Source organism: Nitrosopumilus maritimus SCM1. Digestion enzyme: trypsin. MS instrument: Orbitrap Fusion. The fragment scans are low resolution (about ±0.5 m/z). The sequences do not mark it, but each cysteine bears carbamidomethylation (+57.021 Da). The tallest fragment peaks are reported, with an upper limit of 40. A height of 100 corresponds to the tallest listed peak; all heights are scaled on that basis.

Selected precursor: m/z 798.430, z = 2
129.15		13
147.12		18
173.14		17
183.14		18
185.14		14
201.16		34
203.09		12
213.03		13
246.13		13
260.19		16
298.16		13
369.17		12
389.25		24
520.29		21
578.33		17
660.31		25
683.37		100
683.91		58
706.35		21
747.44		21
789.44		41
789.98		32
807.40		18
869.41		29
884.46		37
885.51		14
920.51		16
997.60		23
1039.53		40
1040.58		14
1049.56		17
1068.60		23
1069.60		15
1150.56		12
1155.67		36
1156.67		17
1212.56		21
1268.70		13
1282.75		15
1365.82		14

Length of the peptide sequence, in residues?
Number of residues: 14.

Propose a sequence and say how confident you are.
1. ETPLSAIHLENMLK	high, 99%

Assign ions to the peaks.
129.15 = y1-H2O+ | 147.12 = y1+ | 203.09 = a2+ | 213.03 = b2-H2O+ | 260.19 = y2+ | 578.33 = y10++ | 683.37 = y12++ | 747.44 = y6+ | 789.44 = precursor-H2O++ | 884.46 = y7+ | 885.51 = y7+ M+1 | 997.60 = y8+ | 1068.60 = y9+ | 1069.60 = y9+ M+1 | 1155.67 = y10+ | 1156.67 = y10+ M+1 | 1268.70 = y11+ | 1365.82 = y12+

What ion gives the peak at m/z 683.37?
Peak m/z 683.37 -> y12++: the last 12 residues (PLSAIHLENMLK), charge 2+.

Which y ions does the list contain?
y1, y2, y6, y7, y8, y9, y10, y11 and y12.

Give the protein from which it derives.
Flavin prenyltransferase UbiX (ubiX, A9A5F6), residues 122 to 135.